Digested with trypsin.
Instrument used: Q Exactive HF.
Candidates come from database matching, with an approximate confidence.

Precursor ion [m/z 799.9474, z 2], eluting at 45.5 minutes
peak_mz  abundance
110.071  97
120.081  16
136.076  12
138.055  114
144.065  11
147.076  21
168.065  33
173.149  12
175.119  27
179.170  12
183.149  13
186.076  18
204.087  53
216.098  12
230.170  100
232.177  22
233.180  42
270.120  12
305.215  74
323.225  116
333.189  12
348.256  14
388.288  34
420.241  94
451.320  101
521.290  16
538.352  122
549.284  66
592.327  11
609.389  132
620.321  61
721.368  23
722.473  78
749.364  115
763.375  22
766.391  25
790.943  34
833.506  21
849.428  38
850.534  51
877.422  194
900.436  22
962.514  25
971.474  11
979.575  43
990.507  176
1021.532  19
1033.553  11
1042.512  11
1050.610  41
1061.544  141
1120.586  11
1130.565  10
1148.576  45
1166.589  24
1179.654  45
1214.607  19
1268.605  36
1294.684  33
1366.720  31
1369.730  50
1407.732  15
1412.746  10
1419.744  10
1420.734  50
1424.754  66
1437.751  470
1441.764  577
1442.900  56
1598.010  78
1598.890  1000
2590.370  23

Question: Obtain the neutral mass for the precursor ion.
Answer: By the relation M = (m/z − 1.00728) × 2, M is 1597.880 Da.

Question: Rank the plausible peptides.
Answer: [TMTpro]-DEAEQLASK[TMTpro]
P(correct): 0.99

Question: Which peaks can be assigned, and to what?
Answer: 305.215 intact tag; 420.241 b1; 451.320 y1; 521.290 a2; 538.352 y2; 549.284 b2; 592.327 a3; 609.389 y3; 620.321 b3; 721.368 a4; 722.473 y4; 749.364 b4; 790.943 p-H2O++; 833.506 y5-NH3; 849.428 a5; 850.534 y5; 877.422 b5; 962.514 a6; 979.575 y6; 990.507 b6; 1033.553 a7; 1050.610 y7; 1061.544 b7; 1120.586 a8; 1130.565 b8-H2O; 1148.576 b8; 1179.654 y8; 1598.890 p

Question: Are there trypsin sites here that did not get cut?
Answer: None were missed.